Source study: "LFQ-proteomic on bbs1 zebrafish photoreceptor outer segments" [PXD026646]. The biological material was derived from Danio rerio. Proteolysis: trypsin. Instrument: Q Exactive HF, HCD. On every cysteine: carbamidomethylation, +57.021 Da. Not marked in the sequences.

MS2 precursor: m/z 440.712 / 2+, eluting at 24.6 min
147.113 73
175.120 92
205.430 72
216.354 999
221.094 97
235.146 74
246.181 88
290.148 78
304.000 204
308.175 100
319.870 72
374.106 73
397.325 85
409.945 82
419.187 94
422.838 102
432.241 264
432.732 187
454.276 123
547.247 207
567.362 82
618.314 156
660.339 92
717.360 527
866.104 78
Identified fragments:
- y1 +R, 175.120
- y2 +D, 290.148
- y3 +E, 419.187
- y4 +Q, 547.247
- y5 +L, 660.339
- y6 +G, 717.360
- b2 +YG, 221.094
Peptide call: YGLQEDR - 99%
Theoretical neutral mass: 879.4086 Da | Explained intensity: 29% | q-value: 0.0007 | Source protein: Src substrate cortactin (cttn, A0AB13ABE6) | Residues: 124-130 | Observed mass: 879.409 Da